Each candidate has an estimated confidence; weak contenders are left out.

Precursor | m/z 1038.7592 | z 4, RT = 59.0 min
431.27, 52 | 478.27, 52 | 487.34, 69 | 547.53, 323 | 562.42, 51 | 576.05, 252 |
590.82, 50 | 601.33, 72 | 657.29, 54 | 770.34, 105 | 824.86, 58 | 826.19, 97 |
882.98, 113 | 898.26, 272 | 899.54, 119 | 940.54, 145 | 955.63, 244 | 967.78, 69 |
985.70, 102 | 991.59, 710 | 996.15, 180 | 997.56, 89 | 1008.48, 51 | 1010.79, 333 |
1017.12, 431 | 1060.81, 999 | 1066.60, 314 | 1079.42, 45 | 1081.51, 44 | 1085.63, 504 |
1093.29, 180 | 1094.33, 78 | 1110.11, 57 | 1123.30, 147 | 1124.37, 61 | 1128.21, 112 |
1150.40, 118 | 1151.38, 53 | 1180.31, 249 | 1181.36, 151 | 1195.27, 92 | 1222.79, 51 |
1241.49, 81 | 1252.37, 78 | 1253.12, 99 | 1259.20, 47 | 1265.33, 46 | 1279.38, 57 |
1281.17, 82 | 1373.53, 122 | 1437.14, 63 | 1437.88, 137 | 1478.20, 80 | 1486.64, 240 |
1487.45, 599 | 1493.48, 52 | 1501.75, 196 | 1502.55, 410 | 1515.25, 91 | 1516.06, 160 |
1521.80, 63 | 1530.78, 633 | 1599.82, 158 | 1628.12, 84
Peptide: [TMT6plex]-AGEP[Oxidation]GLQGPAGPP[Oxidation]GEK[TMT6plex]GEPGDDGPSGAEGPP[Oxidation]GPQGLAGQR (60%)
Interpreted peaks:
547.53 → y(11)^2
601.33 → y(6)
657.29 → b(5)
770.34 → b(6)
824.86 → y(18)^2
826.19 → y(8)
898.26 → b(7)
991.59 → y(29)^3
996.15 → y(10)
1017.12 → y(22)^2
1066.60 → y(32)^3
1081.51 → y(23)^2
1085.63 → y(33)^3
1093.29 → y(11)
1094.33 → y(11) 13C
1110.11 → y(24)^2
1123.30 → b(10)
1124.37 → b(10) 13C
1128.21 → y(34)^3 or b(20)-H2O^2
1150.40 → y(12)
1151.38 → y(12) 13C
1180.31 → b(11)
1181.36 → b(11) 13C
1195.27 → b(21)^2
1252.37 → b(22)^2
1279.38 → y(13)
1281.17 → b(23)^2
1373.53 → b(13)-NH3 or b(25)^2
1437.14 → b(27)^2
1437.88 → y(28)^2
1486.64 → y(29)^2
1501.75 → b(28)^2
1515.25 → y(30)^2
1628.12 → y(33)^2

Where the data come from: Sample from Homo sapiens. Experimental condition: run type: fraction series; material: hiPSC-derived pancreatic endocrine cells and adult pancreatic islets (mixed in TMT pool); extract: basic pH reversed-phase peptide fraction. Protein digestion was performed with trypsin. Measured on Orbitrap Fusion (CID). Fragment tolerance: 0.5 m/z.